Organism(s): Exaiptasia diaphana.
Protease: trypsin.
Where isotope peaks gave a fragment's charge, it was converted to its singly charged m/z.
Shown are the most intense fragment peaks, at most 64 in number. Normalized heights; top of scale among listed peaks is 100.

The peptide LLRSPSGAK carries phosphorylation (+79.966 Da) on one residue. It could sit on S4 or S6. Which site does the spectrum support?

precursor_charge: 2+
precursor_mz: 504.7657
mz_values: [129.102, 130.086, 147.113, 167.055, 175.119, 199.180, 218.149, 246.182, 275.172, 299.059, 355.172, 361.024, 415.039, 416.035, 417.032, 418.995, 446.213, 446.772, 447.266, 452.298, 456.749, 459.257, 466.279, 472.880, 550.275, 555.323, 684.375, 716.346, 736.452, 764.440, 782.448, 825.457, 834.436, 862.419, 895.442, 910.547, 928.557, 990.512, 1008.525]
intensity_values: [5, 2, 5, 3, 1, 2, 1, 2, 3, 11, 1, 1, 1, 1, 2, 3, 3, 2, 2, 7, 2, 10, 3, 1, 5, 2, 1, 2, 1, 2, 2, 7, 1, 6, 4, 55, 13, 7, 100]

ion(s): y_5 at 459.257 and b_4 at 550.275 | fits: S4 | does not fit: S6. Answer: S4 (LLRS[+79.9663]PSGAK).

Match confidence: almost certain, 99%
Assignments: y_1-H2O (129.102), y_1-NH3 (130.086), y_1 (147.113), a_2 (199.180), y_2 (218.149), y_3 (275.172), b_4-H3PO4 (452.298), y_5 (459.257), b_4 (550.275), y_7-H3PO4 (684.375), b_6-H2O (716.346), b_8-H3PO4 (764.440), b_8 (862.419), y_8 (895.442), p (1008.525)